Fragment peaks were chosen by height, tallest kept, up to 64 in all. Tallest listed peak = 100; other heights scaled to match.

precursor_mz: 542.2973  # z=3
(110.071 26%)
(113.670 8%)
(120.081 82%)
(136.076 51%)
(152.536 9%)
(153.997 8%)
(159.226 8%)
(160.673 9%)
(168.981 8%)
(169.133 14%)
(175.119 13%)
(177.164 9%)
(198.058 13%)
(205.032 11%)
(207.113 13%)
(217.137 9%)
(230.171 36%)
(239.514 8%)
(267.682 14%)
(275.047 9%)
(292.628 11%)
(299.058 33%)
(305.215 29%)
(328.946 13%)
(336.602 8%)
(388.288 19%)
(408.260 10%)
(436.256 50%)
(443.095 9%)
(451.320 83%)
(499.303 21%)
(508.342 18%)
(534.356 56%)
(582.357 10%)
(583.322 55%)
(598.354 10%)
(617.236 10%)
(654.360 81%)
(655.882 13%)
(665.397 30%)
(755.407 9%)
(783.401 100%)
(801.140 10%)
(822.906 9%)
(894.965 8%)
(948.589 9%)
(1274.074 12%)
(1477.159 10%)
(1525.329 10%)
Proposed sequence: [TMTpro]-MFAEIMM[Oxidation]K[TMTpro]
Estimated confidence: 0.50
Could also be: [TMTpro]-MFAEIM[Oxidation]MK[TMTpro] - 0.45
The fragments leave the site open.
Species: Homo sapiens
Interpreted peaks, assuming the first:
783.40 b4
451.32 y1
120.08 imm F
654.36 b3
534.36 y2-CH4SO
583.32 b2
436.26 b1
665.40 y3-CH4SO
305.22 cleaved tag
598.35 y2
408.26 a1
755.41 a4

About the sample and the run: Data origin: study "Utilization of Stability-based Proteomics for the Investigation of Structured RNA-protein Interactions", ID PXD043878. Organism(s): Homo sapiens. The sample: strain: LNCaP; material: nuclear lysate. Enzyme used for proteolysis: trypsin. Setup: Orbitrap Exploris 480, HCD.